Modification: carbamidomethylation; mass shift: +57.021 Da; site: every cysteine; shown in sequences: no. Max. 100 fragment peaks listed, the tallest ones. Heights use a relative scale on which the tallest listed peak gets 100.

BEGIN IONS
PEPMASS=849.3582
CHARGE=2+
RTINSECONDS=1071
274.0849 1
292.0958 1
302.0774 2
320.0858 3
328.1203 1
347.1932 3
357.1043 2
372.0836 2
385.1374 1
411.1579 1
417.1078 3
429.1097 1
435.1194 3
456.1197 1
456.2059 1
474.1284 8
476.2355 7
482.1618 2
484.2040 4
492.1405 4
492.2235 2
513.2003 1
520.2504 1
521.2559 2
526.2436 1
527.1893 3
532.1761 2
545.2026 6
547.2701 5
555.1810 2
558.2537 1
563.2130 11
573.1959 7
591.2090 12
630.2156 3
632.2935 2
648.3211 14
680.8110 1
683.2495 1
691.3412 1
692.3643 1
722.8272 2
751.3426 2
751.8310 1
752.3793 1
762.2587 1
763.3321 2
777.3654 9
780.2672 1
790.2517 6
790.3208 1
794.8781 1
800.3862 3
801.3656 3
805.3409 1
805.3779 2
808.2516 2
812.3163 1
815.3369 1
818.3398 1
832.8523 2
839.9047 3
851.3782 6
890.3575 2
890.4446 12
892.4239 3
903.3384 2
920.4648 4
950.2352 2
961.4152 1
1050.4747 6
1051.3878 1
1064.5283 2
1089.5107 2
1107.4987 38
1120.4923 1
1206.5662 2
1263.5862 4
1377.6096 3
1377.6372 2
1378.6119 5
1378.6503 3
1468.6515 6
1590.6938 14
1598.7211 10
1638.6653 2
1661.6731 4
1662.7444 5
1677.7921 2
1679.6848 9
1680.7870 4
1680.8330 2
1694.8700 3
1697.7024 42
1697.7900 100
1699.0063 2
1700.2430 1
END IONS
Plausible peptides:
#1 [Carbamyl]-M[Oxidation]EDGVGCLETAEEAK | toss-up, 50%
Precursor neutral mass: 1696.702 Da
Marked peaks: 347.19 is y3 | 476.24 is y4 | 547.27 is y5 | 648.32 is y6 | 777.37 is y7 | 890.44 is y8 | 1050.47 is y9 | 1107.50 is y10 | 1206.57 is y11 | 1263.59 is y12 | 632.29 is y12²⁺ | 1378.61 is y13 | 320.09 is b2 | 435.12 is b3 | 492.14 is b4 | 591.21 is b5 | 808.25 is b7 | 680.81 is y13-H2O²⁺ | 302.08 is b2-H2O | 417.11 is b3-H2O | 474.13 is b4-H2O | 573.20 is b5-H2O | 630.22 is b6-H2O | 790.25 is b7-H2O | 903.34 is b8-H2O | 292.10 is a2 | 563.21 is a5 | 780.27 is a7 | 1697.70 is parent

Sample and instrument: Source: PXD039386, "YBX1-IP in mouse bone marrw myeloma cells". Sample organism: Mus musculus. Sample conditions: material: bone marrow myeloma cells; treatment: immunoprecipitation with anti-YBX1 antibody; extract: YBX1 immunoprecipitate, in-gel trypsin digest. Proteins were digested with trypsin. The instrument in this experiment was Q Exactive HF; ions were fragmented by CID.